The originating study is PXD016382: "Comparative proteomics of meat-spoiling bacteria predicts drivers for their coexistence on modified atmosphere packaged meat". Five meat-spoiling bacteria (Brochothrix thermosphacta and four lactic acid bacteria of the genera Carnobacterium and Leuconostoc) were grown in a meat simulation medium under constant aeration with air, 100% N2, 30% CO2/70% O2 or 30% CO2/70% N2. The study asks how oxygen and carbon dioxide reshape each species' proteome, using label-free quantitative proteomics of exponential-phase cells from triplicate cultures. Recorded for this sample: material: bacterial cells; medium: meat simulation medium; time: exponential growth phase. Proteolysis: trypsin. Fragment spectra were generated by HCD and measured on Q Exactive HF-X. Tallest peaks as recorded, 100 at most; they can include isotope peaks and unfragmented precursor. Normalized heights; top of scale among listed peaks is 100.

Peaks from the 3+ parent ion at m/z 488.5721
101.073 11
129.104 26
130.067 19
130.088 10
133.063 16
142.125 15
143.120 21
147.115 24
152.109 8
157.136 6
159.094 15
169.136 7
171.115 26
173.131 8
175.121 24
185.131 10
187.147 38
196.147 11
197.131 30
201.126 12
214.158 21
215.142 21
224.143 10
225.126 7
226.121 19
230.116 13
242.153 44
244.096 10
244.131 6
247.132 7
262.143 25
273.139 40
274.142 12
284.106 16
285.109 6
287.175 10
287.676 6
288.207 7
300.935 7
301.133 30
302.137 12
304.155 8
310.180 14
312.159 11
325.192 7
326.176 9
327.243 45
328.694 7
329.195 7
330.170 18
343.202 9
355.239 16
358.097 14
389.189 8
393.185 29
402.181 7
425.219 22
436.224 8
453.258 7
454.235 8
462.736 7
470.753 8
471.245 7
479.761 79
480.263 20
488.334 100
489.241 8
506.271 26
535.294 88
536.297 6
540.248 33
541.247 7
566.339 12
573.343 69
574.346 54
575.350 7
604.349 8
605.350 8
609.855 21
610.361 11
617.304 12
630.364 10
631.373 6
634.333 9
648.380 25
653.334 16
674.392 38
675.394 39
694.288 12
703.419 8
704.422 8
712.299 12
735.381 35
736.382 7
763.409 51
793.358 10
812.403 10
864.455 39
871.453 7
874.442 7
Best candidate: SIDHDGSVLDYSR
How sure: 90%
Lower-ranked matches: n/a
Chemical formula: C61H94N18O24
Monoisotopic mass: 1462.6688 Da
Mass error: +17.5 ppm
Cleavages seen: 6 of 12
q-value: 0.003
From protein: Aldo/keto reductase (RAK27_00515, A0AAW9JP74)
Residues: 193-205
Protein's organism: Carnobacterium maltaromaticum
Observed mass: 1462.694 Da
Peak labels: a_2 = 173.131 | y_1 = 175.121 | b_2 = 201.126 | y_3 = 425.219 | b_9++ = 462.736 | y_4 = 540.248 | y_4 iso1 = 541.247 | y_5 = 653.334 | b_7-H2O = 694.288 | b_7 = 712.299 | y_6-NH3 = 735.381 | y_6-NH3 iso1 = 736.382 | b_8-H2O = 793.358